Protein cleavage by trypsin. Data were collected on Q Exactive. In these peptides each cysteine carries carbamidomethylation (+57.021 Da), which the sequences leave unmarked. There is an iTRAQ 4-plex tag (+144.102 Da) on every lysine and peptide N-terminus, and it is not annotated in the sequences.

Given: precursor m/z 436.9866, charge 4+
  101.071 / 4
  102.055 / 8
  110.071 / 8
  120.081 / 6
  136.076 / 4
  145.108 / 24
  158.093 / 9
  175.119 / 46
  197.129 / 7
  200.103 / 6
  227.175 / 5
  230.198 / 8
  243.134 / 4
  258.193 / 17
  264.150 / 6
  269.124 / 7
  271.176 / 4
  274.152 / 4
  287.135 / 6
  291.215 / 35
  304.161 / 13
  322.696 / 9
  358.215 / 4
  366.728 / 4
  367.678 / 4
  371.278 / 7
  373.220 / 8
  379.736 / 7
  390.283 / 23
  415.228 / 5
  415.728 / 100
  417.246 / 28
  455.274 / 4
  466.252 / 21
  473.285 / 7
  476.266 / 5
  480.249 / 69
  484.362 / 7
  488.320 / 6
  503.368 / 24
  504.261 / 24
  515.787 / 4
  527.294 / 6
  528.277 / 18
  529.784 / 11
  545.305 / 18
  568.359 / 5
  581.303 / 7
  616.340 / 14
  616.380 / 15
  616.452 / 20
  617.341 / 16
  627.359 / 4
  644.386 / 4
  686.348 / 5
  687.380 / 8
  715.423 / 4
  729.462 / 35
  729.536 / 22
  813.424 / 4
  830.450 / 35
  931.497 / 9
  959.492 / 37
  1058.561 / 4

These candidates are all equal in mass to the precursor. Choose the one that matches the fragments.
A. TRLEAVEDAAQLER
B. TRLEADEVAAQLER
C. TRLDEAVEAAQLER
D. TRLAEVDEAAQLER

B, namely TRLEADEVAAQLER. Counting the matched b and y ions gives 12 for A, 16 for B, 10 for C and 10 for D.

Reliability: 0.99
Annotation: y1 = 175.119, y2 = 304.161, y3 = 417.246, y4 = 545.305, y5 = 616.340, y6 = 687.380, b4 = 644.386, b4++ = 322.696, b5 = 715.423, b5++ = 358.215, b6 = 830.450, b6++ = 415.728, b7 = 959.492, b7++ = 480.249, b8 = 1058.561, b8++ = 529.784, y1-NH3 = 158.093, y2-NH3 = 287.135, y4-H2O = 527.294, y4-NH3 = 528.277, y4-H2O++ = 264.150, b4-NH3 = 627.359, b6-NH3 = 813.424, a7 = 931.497, internal-AQ = 200.103, internal-LE = 243.134, Q immonium = 101.071, E immonium = 102.055, whole tag = 145.108